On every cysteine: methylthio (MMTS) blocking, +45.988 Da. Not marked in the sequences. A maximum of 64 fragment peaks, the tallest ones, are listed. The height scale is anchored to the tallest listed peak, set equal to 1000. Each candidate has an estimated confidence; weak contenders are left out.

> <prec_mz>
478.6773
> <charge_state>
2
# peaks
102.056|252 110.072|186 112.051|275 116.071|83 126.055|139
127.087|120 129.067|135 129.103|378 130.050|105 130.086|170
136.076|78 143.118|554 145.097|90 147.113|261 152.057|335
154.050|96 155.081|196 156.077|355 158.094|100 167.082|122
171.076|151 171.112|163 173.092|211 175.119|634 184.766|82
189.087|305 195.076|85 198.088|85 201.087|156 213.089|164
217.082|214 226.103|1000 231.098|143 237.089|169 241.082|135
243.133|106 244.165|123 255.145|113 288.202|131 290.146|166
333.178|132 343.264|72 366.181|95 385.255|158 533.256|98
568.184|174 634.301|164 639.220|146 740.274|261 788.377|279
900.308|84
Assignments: 102.056 (imm(E)), 158.094 (y1-NH3), 175.119 (y1), 189.087 (a2), 217.082 (b2), 290.146 (y2), 568.184 (y4), 639.220 (y5), 740.274 (y6)
Best hit: SETACEDR
Confidence in the match: 99%
Modifications: only the fixed ones; Chemical formula: C34H57N11O17S2; Calculated mass: 955.3375 Da; Share of listed intensity explained: 22%; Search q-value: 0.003; Organism: Homo sapiens

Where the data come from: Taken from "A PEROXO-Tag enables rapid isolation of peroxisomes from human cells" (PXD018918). Sample species: Homo sapiens. The study introduces a peroxisome-targeted 3XHA epitope tag (PEROXO-Tag) and an anti-HA immunoprecipitation workflow for rapid isolation of peroxisomes from HEK293T cells, characterised by proteomics. Sample conditions: strain: HEK293T; material: whole-cell lysate; extract: none (whole-cell digest); pool: Control-PEROXO and HA-PEROXO cells combined, high pH fractionated. Protein digestion was performed with trypsin. Instrument used: Q Exactive HF-X.